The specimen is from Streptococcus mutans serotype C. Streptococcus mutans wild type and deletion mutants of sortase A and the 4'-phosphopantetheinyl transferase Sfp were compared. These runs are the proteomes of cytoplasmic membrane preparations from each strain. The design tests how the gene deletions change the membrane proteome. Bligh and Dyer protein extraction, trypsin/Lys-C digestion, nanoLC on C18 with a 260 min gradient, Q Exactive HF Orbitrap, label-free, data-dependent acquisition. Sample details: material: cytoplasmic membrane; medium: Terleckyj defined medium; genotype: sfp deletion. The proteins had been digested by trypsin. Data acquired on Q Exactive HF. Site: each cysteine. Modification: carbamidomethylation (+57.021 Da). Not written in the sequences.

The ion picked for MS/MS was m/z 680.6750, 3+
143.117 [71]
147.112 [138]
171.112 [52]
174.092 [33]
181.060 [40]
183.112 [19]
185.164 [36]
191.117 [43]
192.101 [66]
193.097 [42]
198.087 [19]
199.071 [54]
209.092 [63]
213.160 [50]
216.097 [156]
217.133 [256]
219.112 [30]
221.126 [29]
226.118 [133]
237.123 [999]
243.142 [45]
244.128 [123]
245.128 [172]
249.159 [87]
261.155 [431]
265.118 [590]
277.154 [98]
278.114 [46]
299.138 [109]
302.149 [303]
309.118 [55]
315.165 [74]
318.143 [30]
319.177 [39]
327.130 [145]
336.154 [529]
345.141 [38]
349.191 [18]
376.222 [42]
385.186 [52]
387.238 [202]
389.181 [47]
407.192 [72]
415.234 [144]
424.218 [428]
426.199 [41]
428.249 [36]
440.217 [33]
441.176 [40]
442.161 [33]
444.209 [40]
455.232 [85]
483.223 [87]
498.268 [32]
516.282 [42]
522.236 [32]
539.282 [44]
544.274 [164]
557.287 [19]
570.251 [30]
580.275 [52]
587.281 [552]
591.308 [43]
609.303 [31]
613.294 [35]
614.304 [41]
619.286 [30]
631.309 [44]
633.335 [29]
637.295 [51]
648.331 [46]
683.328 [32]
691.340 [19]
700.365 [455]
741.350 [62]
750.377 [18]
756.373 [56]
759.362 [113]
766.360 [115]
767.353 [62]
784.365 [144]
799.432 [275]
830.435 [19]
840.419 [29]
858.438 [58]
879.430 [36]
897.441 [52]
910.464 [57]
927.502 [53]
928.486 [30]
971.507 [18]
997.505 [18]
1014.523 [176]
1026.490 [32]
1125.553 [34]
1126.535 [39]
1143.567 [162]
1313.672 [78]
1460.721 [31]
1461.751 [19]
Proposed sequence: TYAFPFGIESQVLYYNK, 0.99
Mods: none
Calculated monoisotopic mass: 2039.0040 Da
Error: -0.4 ppm
Intensity explained: 81%
Source protein: Maltose/maltodextrin ABC transporter, sugar-binding protein MalX (malX, Q8DT28)
Organism: Streptococcus mutans
Observed mass: 2039.003 Da
Order not shown by the fragments: T1-Y2, S10-Q11
Fragment matches: {"int(GI-CO)": 143.117, "y1": 147.112, "int(GI)": 171.112, "int(VL-CO)": 185.164, "int(AF-CO)": 191.117, "int(SQ-H2O)": 198.087, "int(VL)": 213.160, "int(SQ)": 216.097, "int(FP-CO)": 217.133, "int(AF)": 219.112, "a2": 237.123, "y2-H2O": 243.142, "y2-NH3": 244.128, "int(FP)": 245.128, "int(LY-CO)": 249.159, "y2": 261.155, "b2": 265.118, "int(LY)": 277.154, "int(YN)": 278.114, "int(YY-CO)": 299.138, "int(PFG)": 302.149, "int(SQV)": 315.165, "b3-H2O": 318.143, "int(YY)": 327.130, "b3": 336.154, "int(ESQ)": 345.141, "int(VLY)": 376.222, "y3-NH3": 407.192, "int(PFGI)": 415.234, "y3": 424.218, "int(SQVL)": 428.249, "int(LYY)": 440.217, "int(YYN)": 441.176, "int(ESQV)": 444.209, "b4": 483.223, "int(VLYY)": 539.282, "int(PFGIE)": 544.274, "y4-NH3": 570.251, "b5": 580.275, "y4": 587.281, "int(PFGIES)": 631.309, "y11-H2O++": 648.331, "y5": 700.365, "a7": 756.373, "b7-H2O": 766.360, "b7": 784.365, "y6": 799.432, "b8-H2O": 879.430, "b8": 897.441, "y7-NH3": 910.464, "y8-NH3": 997.505, "y8": 1014.523, "b9": 1026.490, "y9-H2O": 1125.553, "y9-NH3": 1126.535, "y9": 1143.567, "y11": 1313.672}